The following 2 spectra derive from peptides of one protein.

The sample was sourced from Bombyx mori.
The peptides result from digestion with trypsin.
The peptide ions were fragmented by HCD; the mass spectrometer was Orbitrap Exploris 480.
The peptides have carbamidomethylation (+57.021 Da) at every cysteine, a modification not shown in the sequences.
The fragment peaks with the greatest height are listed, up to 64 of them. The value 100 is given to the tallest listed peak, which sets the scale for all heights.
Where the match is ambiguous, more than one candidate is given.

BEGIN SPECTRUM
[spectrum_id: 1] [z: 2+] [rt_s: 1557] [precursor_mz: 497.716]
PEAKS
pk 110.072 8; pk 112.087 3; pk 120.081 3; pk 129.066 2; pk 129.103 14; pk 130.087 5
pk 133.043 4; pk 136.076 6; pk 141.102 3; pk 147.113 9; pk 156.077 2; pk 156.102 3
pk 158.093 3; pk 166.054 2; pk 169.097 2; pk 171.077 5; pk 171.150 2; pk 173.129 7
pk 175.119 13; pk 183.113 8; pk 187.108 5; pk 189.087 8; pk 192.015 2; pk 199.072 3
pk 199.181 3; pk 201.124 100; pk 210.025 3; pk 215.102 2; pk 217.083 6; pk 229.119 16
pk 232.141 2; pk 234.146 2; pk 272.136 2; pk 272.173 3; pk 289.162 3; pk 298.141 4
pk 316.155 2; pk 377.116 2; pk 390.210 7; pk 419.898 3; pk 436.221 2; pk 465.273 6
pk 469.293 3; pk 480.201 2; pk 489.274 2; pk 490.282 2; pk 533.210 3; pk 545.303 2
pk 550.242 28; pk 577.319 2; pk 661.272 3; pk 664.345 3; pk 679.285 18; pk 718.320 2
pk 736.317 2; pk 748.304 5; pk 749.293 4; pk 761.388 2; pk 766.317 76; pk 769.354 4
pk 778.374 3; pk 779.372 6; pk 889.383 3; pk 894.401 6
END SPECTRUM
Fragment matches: {"175.119": "y1", "289.162": "y2", "390.210": "y3", "550.242": "y4", "679.285": "y5", "766.317": "y6", "229.119": "b2", "316.155": "b3", "158.093": "y1-17", "272.136": "y2-17", "533.210": "y4-17", "661.272": "y5-18", "748.304": "y6-18", "749.293": "y6-17", "298.141": "b3-18", "201.124": "a2", "189.087": "int. SE-28", "199.072": "int. SE-18", "217.083": "int. SE", "377.116": "int. SEC", "112.087": "imm. R-17", "133.043": "imm. C(cam)"}
Best hit: DLSECTNR, firm

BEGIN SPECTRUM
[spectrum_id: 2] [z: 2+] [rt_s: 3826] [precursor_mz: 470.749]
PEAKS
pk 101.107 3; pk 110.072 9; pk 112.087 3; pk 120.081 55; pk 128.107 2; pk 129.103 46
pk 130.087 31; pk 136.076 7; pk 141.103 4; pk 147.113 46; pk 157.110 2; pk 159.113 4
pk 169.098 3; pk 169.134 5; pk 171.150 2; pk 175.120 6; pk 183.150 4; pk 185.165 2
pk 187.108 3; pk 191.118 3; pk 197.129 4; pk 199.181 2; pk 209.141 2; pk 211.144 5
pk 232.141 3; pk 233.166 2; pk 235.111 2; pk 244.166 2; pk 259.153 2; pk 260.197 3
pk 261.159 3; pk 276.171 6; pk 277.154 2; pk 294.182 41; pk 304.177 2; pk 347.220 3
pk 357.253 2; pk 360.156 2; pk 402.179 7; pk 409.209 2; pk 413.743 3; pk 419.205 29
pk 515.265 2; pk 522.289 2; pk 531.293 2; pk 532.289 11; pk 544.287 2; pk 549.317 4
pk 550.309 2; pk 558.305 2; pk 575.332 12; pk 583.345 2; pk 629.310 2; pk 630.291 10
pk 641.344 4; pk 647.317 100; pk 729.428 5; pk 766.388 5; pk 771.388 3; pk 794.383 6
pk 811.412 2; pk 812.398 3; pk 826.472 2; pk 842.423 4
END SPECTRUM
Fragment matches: {"147.113": "y1", "294.182": "y2", "409.209": "y3", "522.289": "y4", "304.177": "b2", "419.205": "b3", "532.289": "b4", "647.317": "b5", "794.383": "b6", "129.103": "y1-18", "130.087": "y1-17", "276.171": "y2-18", "277.154": "y2-17", "402.179": "b3-17", "515.265": "b4-17", "629.310": "b5-18", "630.291": "b5-17", "766.388": "a6", "101.107": "imm. K", "112.087": "imm. R-17", "120.081": "imm. F"}
Best hit: RFDIDFK, firm

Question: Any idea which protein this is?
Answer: Vitellogenin domain-containing protein (101743290, A0A8R2M810).